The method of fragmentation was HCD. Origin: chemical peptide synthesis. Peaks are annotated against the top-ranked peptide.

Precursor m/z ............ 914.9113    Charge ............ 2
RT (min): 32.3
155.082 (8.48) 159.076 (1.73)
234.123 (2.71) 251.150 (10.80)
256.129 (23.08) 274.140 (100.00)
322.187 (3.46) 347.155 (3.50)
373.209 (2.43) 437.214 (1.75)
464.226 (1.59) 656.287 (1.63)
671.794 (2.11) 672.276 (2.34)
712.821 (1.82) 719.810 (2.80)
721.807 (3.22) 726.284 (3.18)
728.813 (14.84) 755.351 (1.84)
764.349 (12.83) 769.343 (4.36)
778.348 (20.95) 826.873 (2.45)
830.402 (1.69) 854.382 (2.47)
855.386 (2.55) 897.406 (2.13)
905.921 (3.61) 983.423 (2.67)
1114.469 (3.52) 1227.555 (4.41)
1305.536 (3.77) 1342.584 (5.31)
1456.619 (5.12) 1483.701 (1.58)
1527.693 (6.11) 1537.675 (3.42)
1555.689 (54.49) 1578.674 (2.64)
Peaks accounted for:
155.082  int(PG)
159.076  y2-H2O
251.150  b2
256.129  y3-H2O
274.140  y3
322.187  b3
373.209  y4
437.214  b4
671.794  b11++
719.810  b13-H2O++
726.284  b6
728.813  b13++
769.343  b14-H2O++
778.348  b14++
826.873  b15++
854.382  b7
855.386  b16++
983.423  b8
1114.469  b9
1227.555  b10
1342.584  b11
1456.619  b13
1527.693  a14
1537.675  b14-H2O
1555.689  b14
1578.674  y15
Top candidate: LHADC[+57.0215]EKEMLDGGVPGT, probability 99%
Modified residues: carbamidomethylation on C5
Calculated mass: 1827.8131 Da
Measured neutral mass: 1827.808 Da
Order taken from the database: L1-H2, C5-E6